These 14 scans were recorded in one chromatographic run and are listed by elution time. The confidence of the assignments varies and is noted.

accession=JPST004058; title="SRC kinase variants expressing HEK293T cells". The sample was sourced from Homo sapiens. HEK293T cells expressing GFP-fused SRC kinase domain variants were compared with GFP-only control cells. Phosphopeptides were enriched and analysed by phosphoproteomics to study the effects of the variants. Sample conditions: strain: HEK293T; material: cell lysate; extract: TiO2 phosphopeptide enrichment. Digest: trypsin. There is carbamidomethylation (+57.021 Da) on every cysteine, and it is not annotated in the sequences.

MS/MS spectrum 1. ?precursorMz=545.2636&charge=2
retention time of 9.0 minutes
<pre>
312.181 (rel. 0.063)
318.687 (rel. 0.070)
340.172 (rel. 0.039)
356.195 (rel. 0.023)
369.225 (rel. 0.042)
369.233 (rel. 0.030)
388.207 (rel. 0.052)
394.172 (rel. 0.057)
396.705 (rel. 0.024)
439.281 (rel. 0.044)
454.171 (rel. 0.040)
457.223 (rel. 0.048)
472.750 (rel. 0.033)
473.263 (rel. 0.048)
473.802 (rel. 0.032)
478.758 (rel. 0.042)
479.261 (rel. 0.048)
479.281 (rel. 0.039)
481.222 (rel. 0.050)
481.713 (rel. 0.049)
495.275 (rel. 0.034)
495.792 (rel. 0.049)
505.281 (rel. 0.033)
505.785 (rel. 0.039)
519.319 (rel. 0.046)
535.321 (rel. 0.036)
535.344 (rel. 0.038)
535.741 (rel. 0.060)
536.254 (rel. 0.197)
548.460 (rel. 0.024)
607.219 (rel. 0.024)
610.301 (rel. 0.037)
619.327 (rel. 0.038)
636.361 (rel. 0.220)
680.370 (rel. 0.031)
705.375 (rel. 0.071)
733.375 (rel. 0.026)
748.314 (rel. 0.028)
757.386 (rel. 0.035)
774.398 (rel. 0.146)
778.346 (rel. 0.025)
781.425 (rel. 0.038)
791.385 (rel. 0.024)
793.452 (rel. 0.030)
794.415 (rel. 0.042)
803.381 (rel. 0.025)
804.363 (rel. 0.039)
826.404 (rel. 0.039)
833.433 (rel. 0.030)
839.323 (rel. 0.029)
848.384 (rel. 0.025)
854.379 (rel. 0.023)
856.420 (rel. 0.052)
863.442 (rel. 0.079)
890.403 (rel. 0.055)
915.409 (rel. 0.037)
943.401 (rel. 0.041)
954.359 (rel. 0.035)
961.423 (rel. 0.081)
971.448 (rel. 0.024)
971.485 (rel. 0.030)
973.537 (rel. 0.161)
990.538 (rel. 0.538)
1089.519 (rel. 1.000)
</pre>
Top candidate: KASS(+79.97)PNLHR (confidence 95%)
Protein: Serine/threonine-protein kinase Nek3 (NEK3, P51956) | Residues: 352-360 | Taxon: Homo sapiens
Fragment assignments:
- y2, 312.181
- y5²⁺, 318.687
- b4-H3PO4, 356.195
- y7-H3PO4²⁺, 396.705
- b4, 454.171
- y8²⁺, 481.222
- parent-H2O²⁺, 536.254
- y5-NH3, 619.327
- y5, 636.361
- b7-H3PO4, 680.370
- y6-H3PO4, 705.375
- b7, 778.346
- y8-H3PO4, 863.442
- y7, 890.403
- b8, 915.409
- y8-H2O, 943.401
- y8, 961.423
- parent, 1089.519

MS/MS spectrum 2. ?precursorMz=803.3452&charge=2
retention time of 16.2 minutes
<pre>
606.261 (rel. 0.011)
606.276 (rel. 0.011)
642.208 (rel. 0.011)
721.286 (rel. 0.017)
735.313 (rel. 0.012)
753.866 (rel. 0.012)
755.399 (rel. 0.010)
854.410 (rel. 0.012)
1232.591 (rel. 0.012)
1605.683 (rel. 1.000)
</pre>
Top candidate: GRY(+79.97)EITAEDSQEK (confidence 40%); alternatively GRYEIT(+79.97)AEDSQEK (confidence 20%)
The peaks do not settle the modification site.
Fragment assignments, taking the likeliest candidate:
- y5, 606.276
- b12-H2O²⁺, 721.286
- y6, 735.313
- parent, 1605.683

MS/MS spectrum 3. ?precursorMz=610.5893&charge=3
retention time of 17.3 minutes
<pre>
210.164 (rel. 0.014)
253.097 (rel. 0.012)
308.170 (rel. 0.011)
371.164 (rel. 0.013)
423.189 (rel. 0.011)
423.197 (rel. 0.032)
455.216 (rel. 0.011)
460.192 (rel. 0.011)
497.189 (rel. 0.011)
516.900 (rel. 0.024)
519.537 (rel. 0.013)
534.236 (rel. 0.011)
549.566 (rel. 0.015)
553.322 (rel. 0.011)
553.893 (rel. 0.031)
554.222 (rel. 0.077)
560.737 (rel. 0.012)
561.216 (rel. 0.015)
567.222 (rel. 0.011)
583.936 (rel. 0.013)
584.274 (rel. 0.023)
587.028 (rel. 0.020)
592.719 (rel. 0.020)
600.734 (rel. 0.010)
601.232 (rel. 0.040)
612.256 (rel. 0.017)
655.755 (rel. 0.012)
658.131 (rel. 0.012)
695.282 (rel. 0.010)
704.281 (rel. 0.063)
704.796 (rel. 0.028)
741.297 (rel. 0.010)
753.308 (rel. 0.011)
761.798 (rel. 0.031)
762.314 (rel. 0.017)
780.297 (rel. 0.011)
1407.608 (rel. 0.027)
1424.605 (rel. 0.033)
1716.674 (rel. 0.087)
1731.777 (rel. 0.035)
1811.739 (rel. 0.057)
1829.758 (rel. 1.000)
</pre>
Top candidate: LGHDPY(+79.97)RLGHDAY(+79.97)R (confidence 90%)
Protein: Protein SON (SON, P18583) | Residues: 930-943 | Taxon: Homo sapiens
Fragment assignments:
- b3, 308.170
- b4, 423.197
- b7²⁺, 460.192
- y8²⁺, 534.236
- y9²⁺, 655.755
- y10-H2O²⁺, 695.282
- y10²⁺, 704.281
- y11²⁺, 761.798
- y13, 1716.674

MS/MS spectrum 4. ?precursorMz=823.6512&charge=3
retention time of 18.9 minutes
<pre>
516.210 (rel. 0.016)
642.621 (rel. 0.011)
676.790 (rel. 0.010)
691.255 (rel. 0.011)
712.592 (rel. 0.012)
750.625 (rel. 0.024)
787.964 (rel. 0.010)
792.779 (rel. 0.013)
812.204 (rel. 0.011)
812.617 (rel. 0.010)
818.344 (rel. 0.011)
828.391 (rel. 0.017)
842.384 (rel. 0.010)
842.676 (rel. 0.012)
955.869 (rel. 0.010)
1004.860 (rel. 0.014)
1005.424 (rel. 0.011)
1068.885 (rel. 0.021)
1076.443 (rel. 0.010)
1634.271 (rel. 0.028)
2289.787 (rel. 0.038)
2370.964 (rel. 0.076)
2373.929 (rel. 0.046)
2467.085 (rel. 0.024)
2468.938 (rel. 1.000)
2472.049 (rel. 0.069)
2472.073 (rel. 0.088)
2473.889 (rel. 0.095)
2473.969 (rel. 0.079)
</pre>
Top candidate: YGLQDS(+79.97)DEEEEEHPSKTS(+79.97)TK (confidence 15%); alternatively Y(+79.97)GLQDSDEEEEEHPSKTS(+79.97)TK (confidence 10%); alternatively YGLQDS(+79.97)DEEEEEHPSKTST(+79.97)K (confidence 10%); alternatively YGLQDS(+79.97)DEEEEEHPSKT(+79.97)STK (confidence 5%)
The peaks do not settle the modification site.
Fragment assignments, taking the likeliest candidate:
- y4, 516.210
- y11²⁺, 676.790
- y17³⁺, 712.592
- y7, 828.391
- parent, 2468.938

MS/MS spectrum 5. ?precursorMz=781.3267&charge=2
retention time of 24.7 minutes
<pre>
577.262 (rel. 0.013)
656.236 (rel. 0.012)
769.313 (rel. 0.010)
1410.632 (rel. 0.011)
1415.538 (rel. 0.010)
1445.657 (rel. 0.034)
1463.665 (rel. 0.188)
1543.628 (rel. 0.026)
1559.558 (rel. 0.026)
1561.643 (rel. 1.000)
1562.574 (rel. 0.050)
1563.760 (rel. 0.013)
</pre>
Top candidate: KGSS(+79.97)TDISEDWEK (confidence 40%); alternatively KGS(+79.97)STDISEDWEK (confidence 35%); alternatively KGSST(+79.97)DISEDWEK (confidence 15%)
The peaks do not settle the modification site.
Protein: BSD domain-containing protein 1 (BSDC1, Q9NW68) | Residues: 385-397 | Taxon: Homo sapiens
Fragment assignments, taking the likeliest candidate:
- y4, 577.262
- b6, 656.236
- b7, 769.313
- b12, 1415.538
- parent, 1561.643

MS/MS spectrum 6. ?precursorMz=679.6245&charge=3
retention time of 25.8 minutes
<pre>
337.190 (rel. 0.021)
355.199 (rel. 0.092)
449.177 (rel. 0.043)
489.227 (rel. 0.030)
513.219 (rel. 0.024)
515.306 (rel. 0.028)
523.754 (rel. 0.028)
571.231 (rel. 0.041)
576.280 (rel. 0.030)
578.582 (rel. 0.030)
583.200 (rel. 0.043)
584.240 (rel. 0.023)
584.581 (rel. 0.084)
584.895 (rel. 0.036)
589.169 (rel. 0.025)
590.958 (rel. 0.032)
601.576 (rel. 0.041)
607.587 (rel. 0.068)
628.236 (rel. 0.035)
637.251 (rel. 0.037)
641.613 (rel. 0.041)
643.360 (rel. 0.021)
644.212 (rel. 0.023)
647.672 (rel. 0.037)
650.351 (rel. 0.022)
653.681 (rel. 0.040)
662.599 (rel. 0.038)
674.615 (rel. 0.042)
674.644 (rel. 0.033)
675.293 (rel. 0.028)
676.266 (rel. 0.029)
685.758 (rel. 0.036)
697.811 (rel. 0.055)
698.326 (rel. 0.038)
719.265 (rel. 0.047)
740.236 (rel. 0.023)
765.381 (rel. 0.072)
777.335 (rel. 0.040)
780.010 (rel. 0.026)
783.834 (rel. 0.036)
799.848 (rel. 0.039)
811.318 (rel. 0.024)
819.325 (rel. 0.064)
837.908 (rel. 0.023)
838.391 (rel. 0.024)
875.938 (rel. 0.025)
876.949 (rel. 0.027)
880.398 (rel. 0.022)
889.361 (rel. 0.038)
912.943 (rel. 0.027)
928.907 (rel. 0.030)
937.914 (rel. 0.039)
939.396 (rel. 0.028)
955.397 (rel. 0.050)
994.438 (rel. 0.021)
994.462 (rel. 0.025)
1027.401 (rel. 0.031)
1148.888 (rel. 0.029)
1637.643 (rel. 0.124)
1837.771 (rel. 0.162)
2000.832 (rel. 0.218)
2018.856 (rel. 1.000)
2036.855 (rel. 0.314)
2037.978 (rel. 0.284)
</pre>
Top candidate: QASIY(+79.97)RDENDDFQVEK (confidence 90%)
Protein: Fanconi anemia group J protein (BRIP1, Q9BX63) | Residues: 143-158 | Taxon: Homo sapiens
Fragment assignments:
- b7-NH3²⁺, 449.177
- b10-NH3²⁺, 628.236
- y5, 650.351
- b11-NH3²⁺, 685.758
- y11²⁺, 697.811
- y6, 765.381
- y12²⁺, 819.325
- y7, 880.398
- y8, 994.438
- y12, 1637.643
- y14, 1837.771
- parent, 2036.855

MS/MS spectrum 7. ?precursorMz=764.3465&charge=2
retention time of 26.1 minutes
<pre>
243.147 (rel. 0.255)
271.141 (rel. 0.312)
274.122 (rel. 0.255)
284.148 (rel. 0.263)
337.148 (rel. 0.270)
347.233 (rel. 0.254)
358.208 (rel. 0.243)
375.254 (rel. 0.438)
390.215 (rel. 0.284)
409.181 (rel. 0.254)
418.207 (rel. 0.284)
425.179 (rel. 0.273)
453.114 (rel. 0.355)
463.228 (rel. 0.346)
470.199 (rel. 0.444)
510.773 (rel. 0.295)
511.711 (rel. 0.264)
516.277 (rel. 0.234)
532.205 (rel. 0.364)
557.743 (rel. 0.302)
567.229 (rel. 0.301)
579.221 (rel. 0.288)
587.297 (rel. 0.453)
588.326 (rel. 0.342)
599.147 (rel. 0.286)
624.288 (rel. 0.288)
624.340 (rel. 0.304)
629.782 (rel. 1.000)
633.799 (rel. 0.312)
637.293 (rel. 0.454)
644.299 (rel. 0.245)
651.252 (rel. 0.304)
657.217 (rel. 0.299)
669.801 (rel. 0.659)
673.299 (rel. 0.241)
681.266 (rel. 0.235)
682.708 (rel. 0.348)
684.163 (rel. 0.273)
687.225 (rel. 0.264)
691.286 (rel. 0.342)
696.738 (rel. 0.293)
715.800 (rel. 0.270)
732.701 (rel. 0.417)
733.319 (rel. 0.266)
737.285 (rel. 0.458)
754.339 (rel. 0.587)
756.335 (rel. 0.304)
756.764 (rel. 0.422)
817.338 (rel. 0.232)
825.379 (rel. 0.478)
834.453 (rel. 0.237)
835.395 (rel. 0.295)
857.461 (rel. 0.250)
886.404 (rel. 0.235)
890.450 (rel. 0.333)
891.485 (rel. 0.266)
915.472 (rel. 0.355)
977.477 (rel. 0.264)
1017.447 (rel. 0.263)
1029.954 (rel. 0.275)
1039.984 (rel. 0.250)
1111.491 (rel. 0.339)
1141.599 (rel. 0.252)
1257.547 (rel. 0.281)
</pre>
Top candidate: GNVFSS(+79.97)PTAAGTPNK (confidence 55%); alternatively GNVFS(+79.97)SPTAAGTPNK (confidence 30%)
The peaks do not settle the modification site.
Protein: Caldesmon (CALD1, Q05682) | Residues: 719-733 | Taxon: Homo sapiens
Fragment assignments, taking the likeliest candidate:
- a3, 243.147
- b3, 271.141
- y3, 358.208
- a4, 390.215
- b4, 418.207
- y5, 516.277
- y13-H2O²⁺, 669.801
- y12, 1257.547

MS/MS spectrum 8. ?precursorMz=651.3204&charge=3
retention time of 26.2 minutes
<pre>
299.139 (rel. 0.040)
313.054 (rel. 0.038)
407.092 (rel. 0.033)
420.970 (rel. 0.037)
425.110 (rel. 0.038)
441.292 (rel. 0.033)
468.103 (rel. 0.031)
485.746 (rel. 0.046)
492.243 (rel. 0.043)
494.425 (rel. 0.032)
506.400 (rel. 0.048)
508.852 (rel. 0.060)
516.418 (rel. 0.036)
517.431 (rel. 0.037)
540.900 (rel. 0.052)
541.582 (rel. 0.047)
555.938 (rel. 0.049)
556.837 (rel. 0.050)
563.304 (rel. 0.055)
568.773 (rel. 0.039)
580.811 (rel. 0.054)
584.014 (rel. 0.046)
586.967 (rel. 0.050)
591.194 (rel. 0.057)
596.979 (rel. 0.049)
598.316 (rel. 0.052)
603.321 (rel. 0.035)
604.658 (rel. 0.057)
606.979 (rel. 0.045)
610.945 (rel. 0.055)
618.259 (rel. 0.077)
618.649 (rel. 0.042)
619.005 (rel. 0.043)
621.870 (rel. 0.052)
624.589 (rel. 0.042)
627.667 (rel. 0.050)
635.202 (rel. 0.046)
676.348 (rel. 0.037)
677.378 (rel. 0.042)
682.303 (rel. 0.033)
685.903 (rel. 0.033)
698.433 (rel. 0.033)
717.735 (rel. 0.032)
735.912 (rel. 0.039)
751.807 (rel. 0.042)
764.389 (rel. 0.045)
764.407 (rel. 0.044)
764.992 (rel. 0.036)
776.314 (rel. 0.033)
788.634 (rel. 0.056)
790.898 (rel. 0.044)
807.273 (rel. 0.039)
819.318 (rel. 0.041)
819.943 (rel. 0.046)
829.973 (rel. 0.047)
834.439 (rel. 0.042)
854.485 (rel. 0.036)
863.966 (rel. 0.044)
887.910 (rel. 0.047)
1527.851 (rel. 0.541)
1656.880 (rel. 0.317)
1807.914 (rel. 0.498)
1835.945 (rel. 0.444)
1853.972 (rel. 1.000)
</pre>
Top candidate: S(+79.97)QEGTQEVSVRPSVIQK (confidence 90%)
Protein: DBF4-type zinc finger-containing protein 2 (ZDBF2, Q9HCK1) | Residues: 124-140 | Taxon: Homo sapiens
Fragment assignments:
- b3-H2O, 407.092
- b3, 425.110
- y10²⁺, 556.837
- parent-H3PO4³⁺, 618.649
- y13²⁺, 735.912
- y15-H2O²⁺, 819.943
- y14, 1527.851
- y15, 1656.880

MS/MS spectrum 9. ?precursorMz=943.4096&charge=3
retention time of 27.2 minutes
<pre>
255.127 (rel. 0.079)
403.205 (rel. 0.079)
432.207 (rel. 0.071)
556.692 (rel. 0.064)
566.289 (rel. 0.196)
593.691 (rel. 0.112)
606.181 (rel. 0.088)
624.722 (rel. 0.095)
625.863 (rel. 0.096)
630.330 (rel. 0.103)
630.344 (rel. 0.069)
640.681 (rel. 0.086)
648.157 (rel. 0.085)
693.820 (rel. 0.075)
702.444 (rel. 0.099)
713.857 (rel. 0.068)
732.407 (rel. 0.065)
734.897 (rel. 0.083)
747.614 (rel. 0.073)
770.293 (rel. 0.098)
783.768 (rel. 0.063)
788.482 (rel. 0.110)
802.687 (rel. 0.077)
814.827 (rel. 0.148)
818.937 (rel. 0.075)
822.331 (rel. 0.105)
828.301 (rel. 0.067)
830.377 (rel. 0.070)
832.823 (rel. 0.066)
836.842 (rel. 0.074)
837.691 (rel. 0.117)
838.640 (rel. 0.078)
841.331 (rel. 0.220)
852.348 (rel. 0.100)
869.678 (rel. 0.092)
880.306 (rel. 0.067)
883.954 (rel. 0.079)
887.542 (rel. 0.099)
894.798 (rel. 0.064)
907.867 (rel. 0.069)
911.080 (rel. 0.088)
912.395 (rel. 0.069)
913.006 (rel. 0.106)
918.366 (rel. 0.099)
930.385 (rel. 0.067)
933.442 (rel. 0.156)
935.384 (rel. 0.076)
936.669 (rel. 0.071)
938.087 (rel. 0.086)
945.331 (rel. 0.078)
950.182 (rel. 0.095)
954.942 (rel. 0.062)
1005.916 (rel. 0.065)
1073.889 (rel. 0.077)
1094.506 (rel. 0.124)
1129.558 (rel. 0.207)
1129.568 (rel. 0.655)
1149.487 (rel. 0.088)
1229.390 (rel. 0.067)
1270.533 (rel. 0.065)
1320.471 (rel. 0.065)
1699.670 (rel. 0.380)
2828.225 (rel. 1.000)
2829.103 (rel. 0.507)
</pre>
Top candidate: KQS(+79.97)ATNLESEEDSEAPVDSTLNNNR (confidence 40%); alternatively KQSAT(+79.97)NLESEEDSEAPVDSTLNNNR (confidence 20%); alternatively KQSATNLESEEDS(+79.97)EAPVDSTLNNNR (confidence 15%); alternatively KQSATNLES(+79.97)EEDSEAPVDSTLNNNR (confidence 10%)
The peaks do not settle the modification site.
Protein: Glutamine and serine-rich protein 1 (QSER1, Q2KHR3) | Residues: 979-1003 | Taxon: Homo sapiens
Fragment assignments, taking the likeliest candidate:
- y3, 403.205
- y5, 630.330
- b14²⁺, 814.827
- b15-H2O²⁺, 841.331
- y17-NH3²⁺, 930.385
- y8, 933.442
- b8-NH3, 935.384
- b18²⁺, 1005.916
- y10, 1129.558
- b23²⁺, 1270.533
- b15, 1699.670
- parent, 2828.225

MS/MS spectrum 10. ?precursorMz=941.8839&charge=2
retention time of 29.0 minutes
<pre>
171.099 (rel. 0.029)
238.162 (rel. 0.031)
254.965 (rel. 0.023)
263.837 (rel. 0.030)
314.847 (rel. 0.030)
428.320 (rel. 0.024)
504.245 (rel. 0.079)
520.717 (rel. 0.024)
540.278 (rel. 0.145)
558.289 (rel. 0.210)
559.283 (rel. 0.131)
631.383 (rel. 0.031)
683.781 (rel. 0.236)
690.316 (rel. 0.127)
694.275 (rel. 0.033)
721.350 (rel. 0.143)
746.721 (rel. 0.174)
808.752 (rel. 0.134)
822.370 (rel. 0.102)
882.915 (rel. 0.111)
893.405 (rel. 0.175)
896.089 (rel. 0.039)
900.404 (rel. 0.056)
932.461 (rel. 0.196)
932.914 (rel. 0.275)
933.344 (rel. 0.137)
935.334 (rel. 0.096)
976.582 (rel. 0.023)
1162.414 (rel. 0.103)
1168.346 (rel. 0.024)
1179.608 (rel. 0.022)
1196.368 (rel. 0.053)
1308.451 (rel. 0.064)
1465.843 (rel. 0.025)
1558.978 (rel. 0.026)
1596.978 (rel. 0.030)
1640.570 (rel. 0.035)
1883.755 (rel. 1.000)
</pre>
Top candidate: IQFDEGY(+79.97)DNYPGQEK (confidence 90%)
Protein: Small ribosomal subunit protein mS31 (MRPS31, Q92665) | Residues: 226-240 | Taxon: Homo sapiens
Fragment assignments:
- b4, 504.245
- y5-H2O, 540.278
- y5, 558.289
- b6, 690.316
- y6, 721.350
- b7, 933.344
- b9, 1162.414
- b10-NH3, 1308.451

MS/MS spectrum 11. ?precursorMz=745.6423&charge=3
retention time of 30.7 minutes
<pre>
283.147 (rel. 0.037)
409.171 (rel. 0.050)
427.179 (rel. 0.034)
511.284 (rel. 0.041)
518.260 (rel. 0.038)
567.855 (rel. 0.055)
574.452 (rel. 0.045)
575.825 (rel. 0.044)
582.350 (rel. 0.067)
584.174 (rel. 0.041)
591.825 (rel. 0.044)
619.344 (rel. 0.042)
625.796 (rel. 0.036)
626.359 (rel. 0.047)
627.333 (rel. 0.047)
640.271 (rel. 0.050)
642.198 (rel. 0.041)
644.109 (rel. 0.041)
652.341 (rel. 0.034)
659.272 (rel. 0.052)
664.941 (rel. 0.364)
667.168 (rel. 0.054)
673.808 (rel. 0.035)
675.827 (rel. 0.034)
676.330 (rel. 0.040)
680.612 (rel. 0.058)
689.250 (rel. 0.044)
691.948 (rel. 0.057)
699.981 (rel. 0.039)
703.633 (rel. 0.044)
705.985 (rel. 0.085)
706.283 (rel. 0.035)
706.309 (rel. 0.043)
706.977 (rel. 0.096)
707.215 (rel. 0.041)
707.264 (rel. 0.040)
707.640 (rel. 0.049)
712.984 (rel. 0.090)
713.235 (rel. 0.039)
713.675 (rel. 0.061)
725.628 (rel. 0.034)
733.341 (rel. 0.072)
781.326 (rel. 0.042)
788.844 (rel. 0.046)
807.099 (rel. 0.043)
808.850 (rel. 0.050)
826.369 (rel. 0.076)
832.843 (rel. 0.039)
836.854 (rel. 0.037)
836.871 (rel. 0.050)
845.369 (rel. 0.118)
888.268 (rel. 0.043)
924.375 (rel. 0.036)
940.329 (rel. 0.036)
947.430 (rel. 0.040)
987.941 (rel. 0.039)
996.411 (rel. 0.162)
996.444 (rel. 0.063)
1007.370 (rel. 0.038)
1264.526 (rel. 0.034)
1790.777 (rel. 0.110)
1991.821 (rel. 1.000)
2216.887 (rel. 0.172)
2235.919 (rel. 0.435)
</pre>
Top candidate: ENPY(+79.97)GEDDNKS(+79.97)PFPLQPK (confidence 90%)
Protein: Integrator complex subunit 14 (INTS14, Q96SY0) | Residues: 377-394 | Taxon: Homo sapiens
Fragment assignments:
- y5, 582.350
- b4, 584.174
- y11²⁺, 675.827
- y11²⁺ 13C, 676.330
- parent-H3PO4³⁺, 712.984
- y12²⁺, 733.341
- y13-H2O²⁺, 788.844
- y14²⁺, 826.369
- y16-H3PO4²⁺, 947.430
- y16²⁺, 996.411
- y16, 1991.821

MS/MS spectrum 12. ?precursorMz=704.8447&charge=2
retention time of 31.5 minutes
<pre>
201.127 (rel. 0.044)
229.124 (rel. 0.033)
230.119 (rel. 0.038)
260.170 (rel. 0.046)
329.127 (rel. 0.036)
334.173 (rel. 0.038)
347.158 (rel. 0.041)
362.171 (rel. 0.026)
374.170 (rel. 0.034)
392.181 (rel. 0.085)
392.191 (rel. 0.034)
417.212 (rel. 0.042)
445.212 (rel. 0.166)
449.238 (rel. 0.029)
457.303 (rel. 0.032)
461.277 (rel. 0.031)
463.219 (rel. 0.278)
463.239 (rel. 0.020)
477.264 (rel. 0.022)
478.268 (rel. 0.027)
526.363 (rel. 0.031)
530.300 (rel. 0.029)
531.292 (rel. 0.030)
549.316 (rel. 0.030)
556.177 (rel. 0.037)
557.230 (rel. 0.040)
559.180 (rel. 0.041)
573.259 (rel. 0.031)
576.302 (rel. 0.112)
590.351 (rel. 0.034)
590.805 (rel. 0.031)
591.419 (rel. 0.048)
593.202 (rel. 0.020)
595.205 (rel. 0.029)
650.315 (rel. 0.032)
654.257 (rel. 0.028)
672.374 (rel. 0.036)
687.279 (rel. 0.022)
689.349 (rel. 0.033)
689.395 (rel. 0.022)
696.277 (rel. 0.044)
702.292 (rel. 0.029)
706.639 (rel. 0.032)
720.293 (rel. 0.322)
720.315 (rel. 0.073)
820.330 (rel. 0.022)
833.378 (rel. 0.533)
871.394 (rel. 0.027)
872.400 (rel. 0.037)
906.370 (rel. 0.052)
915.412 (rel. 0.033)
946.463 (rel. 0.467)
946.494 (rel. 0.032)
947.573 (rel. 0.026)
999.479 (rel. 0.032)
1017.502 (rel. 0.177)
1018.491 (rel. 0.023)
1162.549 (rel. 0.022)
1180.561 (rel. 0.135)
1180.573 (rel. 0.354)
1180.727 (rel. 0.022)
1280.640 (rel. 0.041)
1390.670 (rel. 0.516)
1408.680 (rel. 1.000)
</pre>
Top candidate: EVYALLY(+79.97)SDKK (confidence 99%)
Protein: DNA methyltransferase 1-associated protein 1 (DMAP1, Q9NPF5) | Residues: 56-66 | Taxon: Homo sapiens
Fragment assignments:
- b3-H2O, 374.170
- b3, 392.181
- b4-H2O, 445.212
- int(YALL), 461.277
- b4, 463.219
- y4, 477.264
- int(LY(+79.97)SD), 559.180
- b5, 576.302
- y5-H2O, 702.292
- y5, 720.293
- y6, 833.378
- y7, 946.463
- y8, 1017.502
- y9-H2O, 1162.549
- y9, 1180.561
- parent, 1408.680

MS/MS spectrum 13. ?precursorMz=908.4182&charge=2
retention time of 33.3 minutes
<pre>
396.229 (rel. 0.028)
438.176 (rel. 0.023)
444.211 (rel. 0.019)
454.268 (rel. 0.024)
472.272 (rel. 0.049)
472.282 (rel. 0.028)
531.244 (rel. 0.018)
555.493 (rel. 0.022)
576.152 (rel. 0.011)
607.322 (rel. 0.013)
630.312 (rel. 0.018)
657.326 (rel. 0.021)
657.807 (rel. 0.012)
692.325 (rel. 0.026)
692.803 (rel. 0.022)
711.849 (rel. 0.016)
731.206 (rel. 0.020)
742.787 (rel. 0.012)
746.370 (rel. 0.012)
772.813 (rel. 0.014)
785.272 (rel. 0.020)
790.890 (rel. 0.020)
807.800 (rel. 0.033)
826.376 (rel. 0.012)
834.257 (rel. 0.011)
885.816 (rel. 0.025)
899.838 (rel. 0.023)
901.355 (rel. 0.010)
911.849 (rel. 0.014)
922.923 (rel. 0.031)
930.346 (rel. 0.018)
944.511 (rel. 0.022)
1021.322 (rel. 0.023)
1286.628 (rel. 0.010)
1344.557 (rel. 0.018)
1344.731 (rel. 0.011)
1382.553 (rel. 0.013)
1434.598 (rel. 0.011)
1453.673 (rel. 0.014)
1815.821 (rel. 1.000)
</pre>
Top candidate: KEADSVY(+79.97)GEWVPVEK (confidence 90%)
Protein: Protein SON (SON, P18583) | Residues: 2186-2200 | Taxon: Homo sapiens
Fragment assignments:
- b4, 444.211
- y4-H2O, 454.268
- b5, 531.244
- b6, 630.312
- b11, 1344.557
- parent, 1815.821

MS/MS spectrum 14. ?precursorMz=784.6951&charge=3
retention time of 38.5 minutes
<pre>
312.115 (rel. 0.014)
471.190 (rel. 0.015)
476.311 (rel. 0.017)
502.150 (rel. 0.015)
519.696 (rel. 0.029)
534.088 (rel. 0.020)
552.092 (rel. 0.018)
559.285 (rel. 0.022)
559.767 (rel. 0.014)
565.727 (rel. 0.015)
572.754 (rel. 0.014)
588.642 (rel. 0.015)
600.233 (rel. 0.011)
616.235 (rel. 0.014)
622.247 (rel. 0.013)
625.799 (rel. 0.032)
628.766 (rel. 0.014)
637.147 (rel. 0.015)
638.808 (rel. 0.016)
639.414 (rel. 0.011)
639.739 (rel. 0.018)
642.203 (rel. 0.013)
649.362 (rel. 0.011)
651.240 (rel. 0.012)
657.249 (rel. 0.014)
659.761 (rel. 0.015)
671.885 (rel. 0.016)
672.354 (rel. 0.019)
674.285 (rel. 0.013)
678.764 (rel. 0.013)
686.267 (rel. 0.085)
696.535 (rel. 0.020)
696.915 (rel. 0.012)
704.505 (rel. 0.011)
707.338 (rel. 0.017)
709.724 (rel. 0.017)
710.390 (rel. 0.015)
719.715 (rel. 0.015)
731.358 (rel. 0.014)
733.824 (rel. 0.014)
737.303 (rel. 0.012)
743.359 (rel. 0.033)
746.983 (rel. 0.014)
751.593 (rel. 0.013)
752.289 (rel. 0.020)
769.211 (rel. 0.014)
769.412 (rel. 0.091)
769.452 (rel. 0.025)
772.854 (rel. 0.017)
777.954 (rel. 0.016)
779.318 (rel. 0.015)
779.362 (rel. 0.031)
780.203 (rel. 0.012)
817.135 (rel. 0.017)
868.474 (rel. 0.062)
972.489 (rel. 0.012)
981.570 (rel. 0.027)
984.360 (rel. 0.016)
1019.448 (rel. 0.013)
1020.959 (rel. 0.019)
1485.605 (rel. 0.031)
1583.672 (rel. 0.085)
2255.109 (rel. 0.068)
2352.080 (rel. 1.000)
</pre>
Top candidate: S(+79.97)RGPKSDDDGFEIVPIEDPAK (confidence 65%); alternatively SRGPKS(+79.97)DDDGFEIVPIEDPAK (confidence 20%)
The peaks do not settle the modification site.
Protein: pre-rRNA 2'-O-ribose RNA methyltransferase FTSJ3 (FTSJ3, Q8IY81) | Residues: 639-659 | Taxon: Homo sapiens
Fragment assignments, taking the likeliest candidate:
- b9²⁺, 519.696
- b11-H3PO4²⁺, 572.754
- y6, 672.354
- b12²⁺, 686.267
- b14-H3PO4²⁺, 743.359
- y7, 769.412
- y8, 868.474
- y9, 981.570
- b18²⁺, 1019.448
- b14, 1583.672
- parent, 2352.080